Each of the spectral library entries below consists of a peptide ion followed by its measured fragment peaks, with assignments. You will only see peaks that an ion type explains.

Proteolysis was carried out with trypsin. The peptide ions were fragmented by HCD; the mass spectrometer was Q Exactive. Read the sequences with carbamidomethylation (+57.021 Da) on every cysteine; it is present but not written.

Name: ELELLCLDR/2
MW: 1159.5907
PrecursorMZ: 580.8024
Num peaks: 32
84.045 14 imm E-H2O
86.097 100 imm L/I
102.055 37 a1
112.087 2 imm R-NH3
133.043 4 imm C(cam)
158.092 3 y1-NH3
175.119 35 y1
199.180 9 LL-CO internal
215.139 72 a2
225.123 27 b2-H2O
227.175 3 LL internal
243.133 31 b2
246.126 3 LC-CO internal
273.119 3 y2-NH3
274.121 5 LC internal
290.145 8 y2
338.675 3 y5(2+)
354.165 22 b3-H2O
356.217 3 LEL internal
372.176 11 b3
386.202 2 y3-NH3
387.205 2 LLC internal
389.147 2 CLD internal
403.229 13 y3
467.249 5 b4-H2O
485.258 2 b4
546.233 4 y4-NH3
563.260 55 y4
676.343 48 y5
789.427 31 y6
900.457 6 y7-H2O
918.469 30 y7
Match confidence: firm

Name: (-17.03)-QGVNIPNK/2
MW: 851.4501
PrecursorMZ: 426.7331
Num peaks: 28
70.066 25 imm P
72.081 79 imm V
84.045 8 a1
84.081 16 imm K-NH3
86.097 100 imm L/I
87.056 11 imm N
129.102 32 y1-H2O
130.086 7 y1-NH3
147.113 16 y1
169.061 4 b2
184.108 3 PN-CO internal
200.139 4 NI-CO internal
212.103 14 PN internal
214.118 7 VN internal
228.134 3 NI internal
240.134 15 a3
244.129 3 y2-NH3
261.155 12 y2
268.129 7 b3
340.198 3 y3-H2O
341.182 3 y3-NH3
354.176 6 a4
358.208 45 y3
382.171 15 b4
471.291 5 y4
495.255 4 b5
568.310 3 y5-NH3
585.334 4 y5
Match confidence: firm

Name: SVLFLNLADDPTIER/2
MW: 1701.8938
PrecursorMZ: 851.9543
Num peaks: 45
120.081 16 imm F
159.113 21 a2
171.113 2 PT-CO internal
175.119 16 y1
185.128 2 LA internal
187.107 39 b2
197.128 2 TI-H2O internal
199.107 2 PT internal
200.139 4 LN-CO internal
213.087 2 DP internal
213.160 3 VL internal
215.139 3 TI internal
228.134 8 LN internal
233.164 18 LF-CO internal
243.133 2 IE internal
261.159 18 LF internal
282.181 7 b3-H2O
300.191 43 b3
304.161 7 y2
341.218 3 LNL internal
374.243 3 LFL internal
375.202 8 FLN internal
417.245 2 y3
419.265 6 a4
429.249 7 b4-H2O
447.260 10 b4
488.286 4 LFLN internal
542.334 3 b5-H2O
560.344 2 b5
597.335 2 y5-H2O
598.315 2 y5-NH3
615.345 100 y5
657.360 4 b6-NH3
730.371 18 y6
787.474 2 b7
845.398 15 y7
916.436 35 y8
1029.520 15 y9
1126.536 4 y10-NH3
1143.563 31 y10
1239.624 3 y11-NH3
1256.648 15 y11
1257.650 16 y11+i
1403.717 7 y12
1404.719 8 y12+i
Match confidence: firm

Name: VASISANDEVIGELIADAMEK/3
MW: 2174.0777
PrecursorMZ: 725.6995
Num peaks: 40
159.076 14 AS internal
171.112 35 b2
173.128 21 SI-CO internal
185.165 17 VI-CO internal
187.071 28 GE internal
199.180 19 LI-CO internal
201.123 21 SI internal
213.159 11 VI internal
215.139 23 EL-CO internal
227.175 10 LI internal
229.118 10 EV internal
240.134 26 b3-H2O
243.134 13 EL internal
245.076 8 DE internal
258.108 20 ADA internal
258.144 35 b3
276.155 22 y2
300.155 45 IGE internal
318.111 8 DAM internal
344.145 10 DEV internal
353.218 14 b4-H2O
359.119 10 NDE internal
371.192 11 IADA internal
389.148 9 ADAM internal
407.196 22 y3
440.249 9 b5-H2O
478.232 36 y4
593.259 44 y5
664.296 100 y6
758.369 11 b8
777.380 65 y7
869.402 13 b9-H2O
887.407 21 b9
890.464 30 y8
968.467 21 b10-H2O
986.479 19 b10
1019.507 12 y9
1076.526 62 y10
1189.610 29 y11
1285.620 8 b13
Match confidence: firm

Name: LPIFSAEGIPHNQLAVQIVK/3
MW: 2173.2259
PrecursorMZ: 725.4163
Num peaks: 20
183.149 100 a2
211.144 84 b2
246.181 22 y2
258.108 8 AEG internal
324.228 14 b3
345.139 13 SAEG internal
358.211 19 PIF internal
359.264 12 y3
487.323 10 y4
575.339 8 y10(2+)
623.866 47 y11(2+)
657.427 11 y6
661.341 10 PHNQLA internal
770.512 8 y7
794.924 7 b15(2+)
815.430 9 b8
852.475 11 y16(2+)
926.007 24 y17(2+)
1012.612 19 y9
1246.725 57 y11
Match confidence: firm